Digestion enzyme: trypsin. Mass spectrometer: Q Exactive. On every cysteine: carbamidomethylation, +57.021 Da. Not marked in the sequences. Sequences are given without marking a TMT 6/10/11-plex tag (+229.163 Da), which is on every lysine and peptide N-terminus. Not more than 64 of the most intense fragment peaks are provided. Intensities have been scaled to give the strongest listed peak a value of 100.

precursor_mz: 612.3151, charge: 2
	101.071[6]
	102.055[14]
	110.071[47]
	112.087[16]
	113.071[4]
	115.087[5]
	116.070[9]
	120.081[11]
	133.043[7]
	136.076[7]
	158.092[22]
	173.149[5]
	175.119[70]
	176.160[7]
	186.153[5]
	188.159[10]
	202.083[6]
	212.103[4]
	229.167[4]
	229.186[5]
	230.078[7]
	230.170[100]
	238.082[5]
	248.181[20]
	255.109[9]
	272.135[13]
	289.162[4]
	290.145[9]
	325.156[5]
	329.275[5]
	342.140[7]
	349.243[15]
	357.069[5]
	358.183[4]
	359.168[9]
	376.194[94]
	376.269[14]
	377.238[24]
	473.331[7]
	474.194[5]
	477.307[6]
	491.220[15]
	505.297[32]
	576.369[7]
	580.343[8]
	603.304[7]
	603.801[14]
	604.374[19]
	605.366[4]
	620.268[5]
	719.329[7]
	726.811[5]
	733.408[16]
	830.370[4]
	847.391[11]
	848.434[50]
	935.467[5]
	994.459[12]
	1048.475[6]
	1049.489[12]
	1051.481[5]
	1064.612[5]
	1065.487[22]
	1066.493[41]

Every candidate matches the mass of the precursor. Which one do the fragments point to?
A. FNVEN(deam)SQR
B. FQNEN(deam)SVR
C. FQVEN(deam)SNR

FQVEN(deam)SNR, choice C.

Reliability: 99%
Ion assignments: [(101.07, "imm. Q"), (102.06, "imm. E"), (112.09, "imm. R-NH3"), (120.08, "imm. F"), (158.09, "y1-NH3"), (175.12, "y1"), (202.08, "internal-SN"), (230.17, "tag ion"), (272.14, "y2-NH3"), (289.16, "y2"), (349.24, "a1"), (358.18, "y3-H2O"), (359.17, "y3-NH3"), (376.19, "y3"), (377.24, "b1"), (474.19, "y4-NH3"), (477.31, "a2"), (491.22, "y4"), (505.30, "b2"), (576.37, "a3"), (603.30, "parent-H2O^2"), (603.80, "parent-NH3^2"), (620.27, "y5"), (719.33, "y6"), (733.41, "b4"), (830.37, "y7-NH3"), (847.39, "y7"), (848.43, "b5"), (935.47, "b6")]